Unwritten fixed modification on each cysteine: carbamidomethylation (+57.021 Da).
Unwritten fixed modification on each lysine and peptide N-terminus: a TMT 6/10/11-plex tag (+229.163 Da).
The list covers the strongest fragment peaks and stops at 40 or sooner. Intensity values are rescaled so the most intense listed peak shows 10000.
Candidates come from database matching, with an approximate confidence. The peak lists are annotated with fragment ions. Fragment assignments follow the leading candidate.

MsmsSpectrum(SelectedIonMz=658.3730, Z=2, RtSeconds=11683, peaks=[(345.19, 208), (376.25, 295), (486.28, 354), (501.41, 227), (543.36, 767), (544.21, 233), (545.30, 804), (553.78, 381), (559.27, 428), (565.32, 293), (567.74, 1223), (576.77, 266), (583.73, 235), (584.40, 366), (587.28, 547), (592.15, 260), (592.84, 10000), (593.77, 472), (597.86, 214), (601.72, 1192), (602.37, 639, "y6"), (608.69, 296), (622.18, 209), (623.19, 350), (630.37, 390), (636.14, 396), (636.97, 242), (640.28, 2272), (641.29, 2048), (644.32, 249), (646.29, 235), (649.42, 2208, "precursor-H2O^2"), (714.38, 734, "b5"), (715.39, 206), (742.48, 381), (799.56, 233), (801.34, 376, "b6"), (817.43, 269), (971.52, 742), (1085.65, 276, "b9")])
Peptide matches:
* DAGQISGLNVL (confident, 99%)
Mods: only the fixed ones
Error: -2.4 ppm
Cleavages seen: 3 of 10
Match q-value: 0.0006
From protein: Stress-70 protein, mitochondrial (Hspa9, P48721)
Protein positions: 207-217
Neutral mass: 1314.731 Da
Residues whose order the peaks leave open: D1-I5, G7-N9, V10-L11

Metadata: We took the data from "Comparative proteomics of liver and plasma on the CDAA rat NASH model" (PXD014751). Source organism: Rattus norvegicus. Sample conditions: strain: Han Wistar (RjHan:WI); time: 12 weeks on diet; diet: CDAA and CSAA animals mixed in one TMT plex. Digestion protease: trypsin. Acquisition details: instrument Orbitrap Fusion Lumos, fragmentation CID. Low-resolution MS/MS; allow 0.5 m/z on fragment masses.